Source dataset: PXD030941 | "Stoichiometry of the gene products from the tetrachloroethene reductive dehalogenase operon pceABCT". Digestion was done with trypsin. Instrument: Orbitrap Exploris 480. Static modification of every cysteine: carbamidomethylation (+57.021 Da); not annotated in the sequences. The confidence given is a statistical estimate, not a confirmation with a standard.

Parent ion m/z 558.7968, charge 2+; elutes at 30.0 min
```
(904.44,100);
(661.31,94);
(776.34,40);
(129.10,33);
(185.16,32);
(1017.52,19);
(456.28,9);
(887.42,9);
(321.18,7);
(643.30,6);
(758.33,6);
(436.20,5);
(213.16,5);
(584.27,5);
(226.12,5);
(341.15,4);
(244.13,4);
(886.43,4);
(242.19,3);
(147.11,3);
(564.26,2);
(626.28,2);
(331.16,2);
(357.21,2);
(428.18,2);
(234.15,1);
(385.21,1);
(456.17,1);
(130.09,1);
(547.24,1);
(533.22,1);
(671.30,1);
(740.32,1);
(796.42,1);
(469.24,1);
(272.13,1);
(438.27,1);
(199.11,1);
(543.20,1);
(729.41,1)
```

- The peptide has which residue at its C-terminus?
  K = lysine.

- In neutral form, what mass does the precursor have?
  It is 1115.579 Da, since (m/z − 1.00728) × 2 gives that value.

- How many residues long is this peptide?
  It contains 10 residues.

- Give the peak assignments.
  147.11 = y1 +K, 234.15 = y2 +S, 321.18 = y3 +S, 436.20 = y4 +D, 564.26 = y5 +Q, 661.31 = y6 +P, 331.16 = y6²⁺, 776.34 = y7 +D, 904.44 = y8 +K, 1017.52 = y9 +I, 213.16 = b2 +VI, 456.28 = b4 +KD, 796.42 = b7 +PQD, 129.10 = y1-H2O, 130.09 = y1-NH3, 547.24 = y5-NH3, 643.30 = y6-H2O, 758.33 = y7-H2O, 886.43 = y8-H2O, 887.42 = y8-NH3, 438.27 = b4-H2O, 185.16 = a2, 226.12 = int(PQ), 242.19 = int(IK), 244.13 = int(KD), 341.15 = int(DPQ), 357.21 = int(IKD), 428.18 = int(PQDS), 456.17 = int(DPQD), 469.24 = int(KDPQ)

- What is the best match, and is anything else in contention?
  VIKDPQDSSK 99%

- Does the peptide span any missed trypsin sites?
  Yes: after K3 (1 in all).